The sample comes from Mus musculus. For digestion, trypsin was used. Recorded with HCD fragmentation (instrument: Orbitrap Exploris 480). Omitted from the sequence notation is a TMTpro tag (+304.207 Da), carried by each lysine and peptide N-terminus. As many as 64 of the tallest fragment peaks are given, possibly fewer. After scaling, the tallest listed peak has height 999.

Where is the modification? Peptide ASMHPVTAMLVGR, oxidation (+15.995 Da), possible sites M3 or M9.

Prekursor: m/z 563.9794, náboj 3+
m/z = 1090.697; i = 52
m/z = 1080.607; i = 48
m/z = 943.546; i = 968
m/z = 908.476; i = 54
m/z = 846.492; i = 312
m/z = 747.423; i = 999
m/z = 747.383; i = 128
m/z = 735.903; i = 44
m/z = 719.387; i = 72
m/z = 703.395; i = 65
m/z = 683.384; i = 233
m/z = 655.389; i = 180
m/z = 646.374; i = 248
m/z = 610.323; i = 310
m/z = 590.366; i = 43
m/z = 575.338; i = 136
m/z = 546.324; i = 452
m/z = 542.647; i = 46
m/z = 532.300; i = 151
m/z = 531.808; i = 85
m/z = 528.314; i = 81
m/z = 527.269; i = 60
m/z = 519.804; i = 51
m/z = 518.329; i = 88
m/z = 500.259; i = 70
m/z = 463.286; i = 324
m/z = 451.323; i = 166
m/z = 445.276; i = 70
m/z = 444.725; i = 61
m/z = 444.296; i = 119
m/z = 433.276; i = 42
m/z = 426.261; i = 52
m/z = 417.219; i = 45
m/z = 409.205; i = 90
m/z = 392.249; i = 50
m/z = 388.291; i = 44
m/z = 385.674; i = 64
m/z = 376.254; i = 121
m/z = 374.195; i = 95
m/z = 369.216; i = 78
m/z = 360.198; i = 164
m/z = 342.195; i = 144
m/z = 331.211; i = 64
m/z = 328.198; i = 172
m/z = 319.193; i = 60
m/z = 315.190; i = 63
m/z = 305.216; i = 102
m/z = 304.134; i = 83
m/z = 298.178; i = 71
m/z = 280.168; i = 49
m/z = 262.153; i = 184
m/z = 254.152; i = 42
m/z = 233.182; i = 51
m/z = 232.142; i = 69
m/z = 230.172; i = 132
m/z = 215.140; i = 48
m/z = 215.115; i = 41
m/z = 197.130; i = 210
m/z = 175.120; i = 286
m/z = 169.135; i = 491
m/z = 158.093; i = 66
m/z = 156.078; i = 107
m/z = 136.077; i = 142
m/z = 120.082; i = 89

y7 at 747.423, y8 at 846.492 and y9 at 943.546 will fit M3 but will not fit M9. With the modification at M3, the peptide reads ASM[+15.9949]HPVTAMLVGR.

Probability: 99%
Peaks accounted for: 158.09 = y1-NH3, 169.14 = internal-PV-CO, 175.12 = y1, 197.13 = internal-PV, 215.12 = y2-NH3, 232.14 = y2, 280.17 = internal-PVT-H2O, 298.18 = internal-PVT, 304.13 = internal-TAM, 305.22 = cleaved tag, 331.21 = y3, 369.22 = internal-PVTA, 374.20 = b4 2+, 376.25 = b1, 417.22 = internal-TAML, 444.30 = y4, 445.28 = b2-H2O, 463.29 = b2, 500.26 = internal-PVTAM, 542.65 = prec-CH4SO 3+, 546.32 = b3-CH4SO, 575.34 = y5, 610.32 = b3, 646.37 = y6, 683.38 = b4-CH4SO, 719.39 = a4, 747.38 = b4, 747.42 = y7, 846.49 = y8, 943.55 = y9, 1080.61 = y10